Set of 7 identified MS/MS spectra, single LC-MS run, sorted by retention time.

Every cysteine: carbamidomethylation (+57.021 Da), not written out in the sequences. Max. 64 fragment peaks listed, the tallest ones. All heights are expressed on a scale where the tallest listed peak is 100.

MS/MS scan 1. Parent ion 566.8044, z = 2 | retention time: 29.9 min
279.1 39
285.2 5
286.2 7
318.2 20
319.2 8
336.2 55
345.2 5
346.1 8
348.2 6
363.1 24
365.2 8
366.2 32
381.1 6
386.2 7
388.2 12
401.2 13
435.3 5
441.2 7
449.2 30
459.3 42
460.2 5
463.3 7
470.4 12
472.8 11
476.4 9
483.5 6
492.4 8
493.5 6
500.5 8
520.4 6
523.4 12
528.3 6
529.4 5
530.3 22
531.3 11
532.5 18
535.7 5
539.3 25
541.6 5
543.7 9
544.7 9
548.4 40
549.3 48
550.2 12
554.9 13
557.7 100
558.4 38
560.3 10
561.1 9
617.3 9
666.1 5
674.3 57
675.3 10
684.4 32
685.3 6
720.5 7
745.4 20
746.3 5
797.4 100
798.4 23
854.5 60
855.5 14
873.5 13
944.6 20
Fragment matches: 279.1 [y2], 336.2 [y3], 449.2 [y4], 520.4 [y5], 674.3 [y7], 745.4 [y8], 873.5 [y9], 944.6 [y10], 472.8 [y10(2+)], 523.4 [y11(2+)], 388.2 [b4], 459.3 [b5], 684.4 [b8], 797.4 [b9], 854.5 [b10], 476.4 [b11(2+)], 318.2 [y3-H2O], 441.2 [b5-H2O], 539.3 [b6-NH3], 528.3 [a6], 557.7 [prec-H2O(2+)], 460.2 [b5 isotope], 675.3 [y7 isotope], 685.3 [b8 isotope], 746.3 [y8 isotope], 798.4 [b9 isotope], 855.5 [b10 isotope]
Top hit: STAKAPGAIGPY
ID confidence: very high, 99%
Chemical formula: C51H81N13O16; Taxon: Homo sapiens; Residues the ladder does not order: P6-G7

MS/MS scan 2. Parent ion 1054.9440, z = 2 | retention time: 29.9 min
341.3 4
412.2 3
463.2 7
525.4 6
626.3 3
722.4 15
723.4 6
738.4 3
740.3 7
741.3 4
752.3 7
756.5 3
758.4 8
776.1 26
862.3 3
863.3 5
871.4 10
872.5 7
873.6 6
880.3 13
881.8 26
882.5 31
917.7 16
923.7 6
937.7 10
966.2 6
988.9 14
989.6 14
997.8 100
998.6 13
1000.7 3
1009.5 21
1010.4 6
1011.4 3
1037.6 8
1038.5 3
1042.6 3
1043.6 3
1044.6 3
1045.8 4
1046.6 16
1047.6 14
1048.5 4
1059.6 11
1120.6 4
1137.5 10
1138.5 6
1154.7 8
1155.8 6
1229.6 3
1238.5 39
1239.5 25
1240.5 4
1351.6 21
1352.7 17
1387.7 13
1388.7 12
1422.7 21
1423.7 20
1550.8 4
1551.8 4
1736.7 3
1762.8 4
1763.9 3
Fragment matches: 463.2 [y4], 752.3 [y6], 880.3 [y7], 1009.5 [y8], 1137.5 [y9], 1238.5 [y10], 1351.6 [y11], 1422.7 [y12], 1550.8 [y13], 776.1 [y13(2+)], 1762.8 [y15], 881.8 [y15(2+)], 917.7 [y16(2+)], 997.8 [y17(2+)], 758.4 [b7], 871.4 [b8], 1229.6 [b11], 937.7 [b16(2+)], 862.3 [y7-H2O], 863.3 [y7-NH3], 1120.6 [y9-NH3], 740.3 [b7-H2O], 1010.4 [y8 isotope], 1138.5 [y9 isotope], 1239.5 [y10 isotope], 1352.7 [y11 isotope], 1423.7 [y12 isotope], 1551.8 [y13 isotope], 1763.9 [y15 isotope]
Top hit: DCAPDKAITQEQCEARGC
ID confidence: very high, 99%
Chemical formula: C81H133N27O33S3; Taxon: Homo sapiens; Residues the ladder does not order: P4-D5, C13-E14, A15-R16, G17-C18

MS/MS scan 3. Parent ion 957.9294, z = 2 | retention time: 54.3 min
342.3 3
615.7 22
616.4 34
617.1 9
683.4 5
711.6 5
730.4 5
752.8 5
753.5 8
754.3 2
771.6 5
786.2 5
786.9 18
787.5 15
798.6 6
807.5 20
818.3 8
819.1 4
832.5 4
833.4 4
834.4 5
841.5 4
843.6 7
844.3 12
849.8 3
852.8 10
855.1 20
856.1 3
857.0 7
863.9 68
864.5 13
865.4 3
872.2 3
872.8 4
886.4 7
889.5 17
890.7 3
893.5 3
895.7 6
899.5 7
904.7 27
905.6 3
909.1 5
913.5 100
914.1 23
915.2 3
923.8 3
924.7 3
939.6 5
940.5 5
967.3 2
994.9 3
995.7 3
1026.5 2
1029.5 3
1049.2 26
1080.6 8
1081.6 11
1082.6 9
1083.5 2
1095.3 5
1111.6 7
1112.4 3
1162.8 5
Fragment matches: 1029.5 [y10], 886.4 [b7], 807.5 [b14(2+)], 863.9 [b15(2+)], 913.5 [b16(2+)], 753.5 [b6-H2O]
Top hit: RQPNCDDPETEEAALVA
ID confidence: high, 90%
Chemical formula: C77H123N23O32S; Taxon: Homo sapiens; Residues the ladder does not order: R1-D7, P8-A14

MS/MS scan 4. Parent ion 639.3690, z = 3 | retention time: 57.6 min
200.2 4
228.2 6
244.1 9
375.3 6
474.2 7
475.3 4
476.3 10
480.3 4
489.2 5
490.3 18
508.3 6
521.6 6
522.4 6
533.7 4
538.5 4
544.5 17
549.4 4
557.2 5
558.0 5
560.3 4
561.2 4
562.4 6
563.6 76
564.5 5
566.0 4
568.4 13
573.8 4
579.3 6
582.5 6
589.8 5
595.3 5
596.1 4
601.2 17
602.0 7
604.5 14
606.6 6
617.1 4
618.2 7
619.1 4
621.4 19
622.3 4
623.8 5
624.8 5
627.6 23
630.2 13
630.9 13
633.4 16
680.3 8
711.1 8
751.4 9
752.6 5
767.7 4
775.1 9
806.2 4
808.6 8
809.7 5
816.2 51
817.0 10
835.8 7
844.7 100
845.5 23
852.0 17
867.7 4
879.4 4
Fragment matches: 480.3 [y4], 680.3 [y6], 751.4 [y7], 879.4 [y8], 490.3 [y9(2+)], 711.1 [y13(2+)], 767.7 [y14(2+)], 816.2 [y15(2+)], 544.5 [y15(3+)], 844.7 [y16(2+)], 563.6 [y16(3+)], 601.2 [y17(3+)], 228.2 [b2], 200.2 [a2], 568.4 [a6], 633.4 [prec-H2O(3+)]
Top hit: NLGPITRKGVQATVSRAF selected as M+1
ID confidence: very high, 99%
Chemical formula: C84H143N27O24; Taxon: Homo sapiens; Residues the ladder does not order: T6-G9, T13-V14, S15-F18

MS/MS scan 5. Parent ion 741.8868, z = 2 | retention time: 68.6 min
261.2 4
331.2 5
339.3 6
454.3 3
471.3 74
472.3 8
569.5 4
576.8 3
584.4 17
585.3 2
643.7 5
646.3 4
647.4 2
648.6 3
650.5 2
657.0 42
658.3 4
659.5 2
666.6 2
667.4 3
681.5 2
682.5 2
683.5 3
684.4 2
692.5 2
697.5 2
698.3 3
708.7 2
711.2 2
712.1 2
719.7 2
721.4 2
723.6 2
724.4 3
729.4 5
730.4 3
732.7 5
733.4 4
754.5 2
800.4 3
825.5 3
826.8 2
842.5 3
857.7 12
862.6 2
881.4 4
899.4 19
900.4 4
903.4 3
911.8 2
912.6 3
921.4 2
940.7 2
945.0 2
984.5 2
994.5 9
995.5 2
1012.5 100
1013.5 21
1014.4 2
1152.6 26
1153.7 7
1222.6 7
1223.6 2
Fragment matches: 261.2 [y2], 471.3 [y4], 584.4 [y5], 683.5 [y6], 825.5 [y8], 940.7 [y9], 1152.6 [y11], 576.8 [y11(2+)], 657.0 [y12(2+)], 331.2 [b3], 658.3 [b6], 729.4 [b7], 800.4 [b8], 899.4 [b9], 1012.5 [b10], 1222.6 [b12], 454.3 [y4-NH3], 711.2 [b7-H2O], 881.4 [b9-H2O], 994.5 [b10-H2O], 984.5 [a10], 472.3 [y4 isotope], 585.3 [y5 isotope], 659.5 [b6 isotope], 730.4 [b7 isotope], 900.4 [b9 isotope], 995.5 [b10-H2O isotope], 1013.5 [b10 isotope], 1153.7 [y11 isotope], 1223.6 [b12 isotope]
Top hit: GICPDDAAVIPIKN
ID confidence: very high, 99%
Chemical formula: C64H107N17O21S; Taxon: Homo sapiens; Residues the ladder does not order: G1-I2, P4-D5, P11-I12, K13-N14

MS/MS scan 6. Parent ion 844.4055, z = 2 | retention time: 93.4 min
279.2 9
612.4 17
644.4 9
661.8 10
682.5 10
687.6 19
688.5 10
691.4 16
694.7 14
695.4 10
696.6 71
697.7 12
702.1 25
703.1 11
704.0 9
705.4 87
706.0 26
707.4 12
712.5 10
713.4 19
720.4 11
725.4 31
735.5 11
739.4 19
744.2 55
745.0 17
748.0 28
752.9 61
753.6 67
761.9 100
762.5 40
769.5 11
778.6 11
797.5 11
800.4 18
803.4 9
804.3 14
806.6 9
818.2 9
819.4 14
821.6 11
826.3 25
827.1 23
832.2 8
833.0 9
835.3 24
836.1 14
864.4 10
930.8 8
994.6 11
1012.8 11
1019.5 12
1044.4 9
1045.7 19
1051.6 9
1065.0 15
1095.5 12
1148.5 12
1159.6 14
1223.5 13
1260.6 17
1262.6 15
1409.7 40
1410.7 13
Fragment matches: 279.2 [y2], 797.5 [y6], 1044.4 [y8], 1159.6 [y9], 1260.6 [y10], 744.2 [y12(2+)], 644.4 [b6], 804.3 [b7], 1019.5 [b9], 1148.5 [b10], 1262.6 [b11], 1409.7 [b12], 705.4 [b12(2+)], 761.9 [b13(2+)], 835.3 [prec-H2O(2+)], 1410.7 [b12 isotope]
Top hit: SIVQTN[Deamidated]CSKENFLF
ID confidence: very high, 99%
Chemical formula: C74H114N18O25S; Taxon: Homo sapiens; Residues the ladder does not order: S1-I2, V3-Q4

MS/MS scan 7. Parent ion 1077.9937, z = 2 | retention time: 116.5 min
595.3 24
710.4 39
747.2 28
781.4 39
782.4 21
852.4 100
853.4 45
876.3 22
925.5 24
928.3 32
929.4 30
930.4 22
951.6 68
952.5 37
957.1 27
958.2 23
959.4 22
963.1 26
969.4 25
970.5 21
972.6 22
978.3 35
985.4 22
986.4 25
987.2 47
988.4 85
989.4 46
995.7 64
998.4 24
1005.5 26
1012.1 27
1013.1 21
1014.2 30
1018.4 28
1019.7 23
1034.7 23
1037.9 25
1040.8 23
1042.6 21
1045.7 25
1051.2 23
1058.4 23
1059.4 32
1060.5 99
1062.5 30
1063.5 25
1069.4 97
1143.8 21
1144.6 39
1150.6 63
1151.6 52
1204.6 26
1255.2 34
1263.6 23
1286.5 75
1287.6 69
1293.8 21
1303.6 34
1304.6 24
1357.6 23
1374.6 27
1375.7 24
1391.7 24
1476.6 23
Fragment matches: 595.3 [y5], 710.4 [y6], 781.4 [y7], 852.4 [y8], 951.6 [y9], 1150.6 [y11], 1263.6 [y12], 1391.7 [y13], 1014.2 [y18(2+)], 1005.5 [b8], 1204.6 [b10], 1303.6 [b11], 1374.6 [b12], 995.7 [b18(2+)], 747.2 [b6-NH3], 988.4 [b8-NH3], 1286.5 [b11-NH3], 1357.6 [b12-NH3], 1069.4 [prec-H2O(2+)], 782.4 [y7 isotope], 853.4 [y8 isotope], 952.5 [y9 isotope], 989.4 [b8-NH3 isotope], 1151.6 [y11 isotope], 1287.6 [b11-NH3 isotope], 1304.6 [b11 isotope], 1375.7 [b12 isotope]
Top hit: QCMSQEQLAQVAAN[Deamidated]ATKEF
ID confidence: very high, 98%
Chemical formula: C89H143N25O33S2; Taxon: Homo sapiens; Residues the ladder does not order: C2-E6, A9-Q10, A15-E18

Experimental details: The sample under study is from Homo sapiens. Conditions of this sample: method: Orbitrap Fusion Lumos, chymotrypsin digest, CID. Peptides were generated by digestion with chymotrypsin. Note that fragmentation was by CID. MS2 resolution: low (0.5 m/z tolerance).